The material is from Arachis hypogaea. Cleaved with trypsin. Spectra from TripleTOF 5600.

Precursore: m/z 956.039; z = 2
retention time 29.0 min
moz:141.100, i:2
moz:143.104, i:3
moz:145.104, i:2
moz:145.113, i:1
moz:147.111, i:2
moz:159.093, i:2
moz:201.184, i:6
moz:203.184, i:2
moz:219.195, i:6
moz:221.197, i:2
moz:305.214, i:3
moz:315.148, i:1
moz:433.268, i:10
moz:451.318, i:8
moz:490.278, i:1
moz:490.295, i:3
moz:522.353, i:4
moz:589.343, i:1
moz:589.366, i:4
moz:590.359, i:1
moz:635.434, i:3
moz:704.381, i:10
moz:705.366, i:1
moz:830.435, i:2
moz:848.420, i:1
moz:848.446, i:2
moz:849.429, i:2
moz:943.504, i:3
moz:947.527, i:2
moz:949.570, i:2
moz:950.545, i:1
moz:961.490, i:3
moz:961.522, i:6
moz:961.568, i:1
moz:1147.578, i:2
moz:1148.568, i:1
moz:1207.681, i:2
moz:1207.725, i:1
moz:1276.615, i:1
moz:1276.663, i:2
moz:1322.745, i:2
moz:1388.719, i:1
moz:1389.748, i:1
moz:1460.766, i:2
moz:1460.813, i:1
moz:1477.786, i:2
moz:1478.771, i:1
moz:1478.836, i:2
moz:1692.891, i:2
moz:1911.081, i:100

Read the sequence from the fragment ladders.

The neutral mass calculated from the precursor m/z 956.039 and charge 2+ is 1910.063 Da.

y ladder from the C-terminus, baseline water + proton = 19.018:
y1 451.318: +432.300 = K(+304.21)
y2 522.353: +71.035 = A
y3 635.434: +113.081 = L/I
y5 950.545: +315.111 = maybe E + W; order not shown
y(n) 1207.681: +257.136 = maybe A + W, or R + T; order not shown
Whole peptide (MH+) minus the last y ion: 703.39 = a gap, not read here

b ions, from the N-terminus, starting at a proton (1.007):
b1 433.268: +432.261 = Q with the terminal +304.21
b2 490.295: +57.027 = G
b3 589.366: +99.071 = V
b4 704.381: +115.015 = D
b6 848.446: +144.065 = maybe G + S; order not shown
b7 961.522: +113.076 = L/I
b9 1276.663: +315.141 = maybe E + W; order not shown
b10 1389.748: +113.085 = L/I
b11 1460.766: +71.018 = A
MH+ - H2O - last b ion: 432.29 = K(+304.21)

Combined: (itraq8)-QGVD<144.065>L<315.141>LAK(itraq8). These steps give only the mass of each gap. Read L as L or I.

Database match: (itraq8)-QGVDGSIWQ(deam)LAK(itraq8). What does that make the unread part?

GS weighs 144.053, for the gap of 144.065.
WQ(deam) weighs 315.122, for the gap of 315.141.
The whole peptide comes to 1910.072 Da, against 1910.063 measured.

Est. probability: 0.98
Annotated peaks: imm W 159.09, cleaved tag 305.21, b1 433.27, y1 451.32, b2 490.30, y2 522.35, b3 589.37, y3 635.43, b4 704.38, b6-H2O 830.44, b6 848.45, b7-H2O 943.50, parent-NH3(2+) 947.53, y5 950.55, b7 961.52, y8 1207.68, b9 1276.66, y9 1322.75, b10 1389.75, b11 1460.77, y11-H2O 1460.81, y11 1478.84, parent 1911.08